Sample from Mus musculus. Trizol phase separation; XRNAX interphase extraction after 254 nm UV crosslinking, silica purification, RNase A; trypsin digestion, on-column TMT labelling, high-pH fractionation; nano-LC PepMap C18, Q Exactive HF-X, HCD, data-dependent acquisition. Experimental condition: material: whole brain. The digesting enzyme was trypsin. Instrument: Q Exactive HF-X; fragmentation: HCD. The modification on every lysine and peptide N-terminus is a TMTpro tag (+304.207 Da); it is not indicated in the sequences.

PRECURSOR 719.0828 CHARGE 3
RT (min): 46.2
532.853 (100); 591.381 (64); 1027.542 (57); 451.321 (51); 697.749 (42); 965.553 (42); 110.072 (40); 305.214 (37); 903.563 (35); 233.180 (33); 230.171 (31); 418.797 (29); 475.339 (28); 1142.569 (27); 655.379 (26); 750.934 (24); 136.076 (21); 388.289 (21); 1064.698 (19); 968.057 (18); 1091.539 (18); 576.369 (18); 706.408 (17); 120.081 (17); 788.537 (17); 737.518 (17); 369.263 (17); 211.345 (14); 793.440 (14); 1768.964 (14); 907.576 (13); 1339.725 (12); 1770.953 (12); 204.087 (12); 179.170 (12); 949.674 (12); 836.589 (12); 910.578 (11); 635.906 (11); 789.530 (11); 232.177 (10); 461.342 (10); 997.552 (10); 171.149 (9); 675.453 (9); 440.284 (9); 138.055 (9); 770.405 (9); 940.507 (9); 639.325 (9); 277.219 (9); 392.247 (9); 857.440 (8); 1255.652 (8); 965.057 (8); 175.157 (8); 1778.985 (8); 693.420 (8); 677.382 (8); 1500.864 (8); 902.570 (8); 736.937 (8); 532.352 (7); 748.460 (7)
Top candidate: KVLDSFSN[Deamidated]GM[Oxidation]K
Est. probability: 0.99
Precursor mass error: +4.1 ppm
Intensity explained: 56%
Bonds covered: 9 of 10
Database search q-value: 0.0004
Organism: Bos taurus
Residues whose order the peaks leave open: G9-M10
Ions assigned:
  120.081 F immonium
  305.214 cleaved tag
  369.263 b1^2
  418.797 b2^2
  451.321 y1
  475.339 b3^2
  532.853 b4^2
  576.369 b5^2
  591.381 y3-64
  655.379 y3
  693.420 b7^2
  697.749 parent-64^3
  706.408 y4-64
  737.518 b1
  750.934 b8^2
  770.405 y4
  793.440 y5-64
  836.589 b2
  857.440 y5
  940.507 y6-64
  949.674 b3
  1027.542 y7-64
  1064.698 b4
  1091.539 y7
  1142.569 y8-64
  1255.652 y9-64
  1500.864 b8